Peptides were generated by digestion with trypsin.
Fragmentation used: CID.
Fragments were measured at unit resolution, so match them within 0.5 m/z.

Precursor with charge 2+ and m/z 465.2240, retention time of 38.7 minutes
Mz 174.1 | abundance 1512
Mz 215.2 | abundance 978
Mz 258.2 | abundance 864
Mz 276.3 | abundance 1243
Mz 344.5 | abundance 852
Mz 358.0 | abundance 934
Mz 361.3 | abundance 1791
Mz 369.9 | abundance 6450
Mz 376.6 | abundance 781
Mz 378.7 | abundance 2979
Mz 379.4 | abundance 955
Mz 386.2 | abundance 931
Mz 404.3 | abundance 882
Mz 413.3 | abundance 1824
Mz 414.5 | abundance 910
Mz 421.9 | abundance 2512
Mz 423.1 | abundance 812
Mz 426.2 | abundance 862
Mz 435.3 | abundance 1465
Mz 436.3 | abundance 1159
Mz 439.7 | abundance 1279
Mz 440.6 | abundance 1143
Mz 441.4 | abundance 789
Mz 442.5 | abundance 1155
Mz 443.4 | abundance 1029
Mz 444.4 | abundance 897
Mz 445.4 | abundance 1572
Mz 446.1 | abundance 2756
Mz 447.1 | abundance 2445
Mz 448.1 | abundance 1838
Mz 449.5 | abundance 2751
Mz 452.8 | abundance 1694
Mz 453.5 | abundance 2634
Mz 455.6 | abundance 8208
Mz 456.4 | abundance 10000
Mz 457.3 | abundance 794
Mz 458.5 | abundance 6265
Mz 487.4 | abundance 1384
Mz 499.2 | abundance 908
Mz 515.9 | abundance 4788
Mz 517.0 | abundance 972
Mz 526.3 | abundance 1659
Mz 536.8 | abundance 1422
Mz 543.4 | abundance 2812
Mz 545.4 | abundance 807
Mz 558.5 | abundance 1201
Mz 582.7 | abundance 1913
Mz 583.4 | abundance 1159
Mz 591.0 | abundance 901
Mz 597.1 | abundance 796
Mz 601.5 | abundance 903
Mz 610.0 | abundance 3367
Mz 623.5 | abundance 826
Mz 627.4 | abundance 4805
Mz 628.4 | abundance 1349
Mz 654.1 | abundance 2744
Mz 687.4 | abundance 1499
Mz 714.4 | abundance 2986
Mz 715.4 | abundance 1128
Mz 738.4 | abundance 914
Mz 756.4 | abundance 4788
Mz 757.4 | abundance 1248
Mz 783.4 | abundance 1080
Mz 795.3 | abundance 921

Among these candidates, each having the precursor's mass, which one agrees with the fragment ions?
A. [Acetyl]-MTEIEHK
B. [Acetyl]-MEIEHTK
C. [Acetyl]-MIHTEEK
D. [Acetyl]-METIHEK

The peptide is [Acetyl]-METIHEK (D).

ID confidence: very strong, 99%
Matched peaks: y2 276.3, y3 413.3, y4 526.3, y5 627.4, y6 756.4, y6 2+ 378.7, b1 174.1, b3 404.3, b6 783.4, y6-H2O 738.4, y6-H2O 2+ 369.9, b3-H2O 386.2, prec-H2O 2+ 456.4, y5 13C 628.4, y6 13C 757.4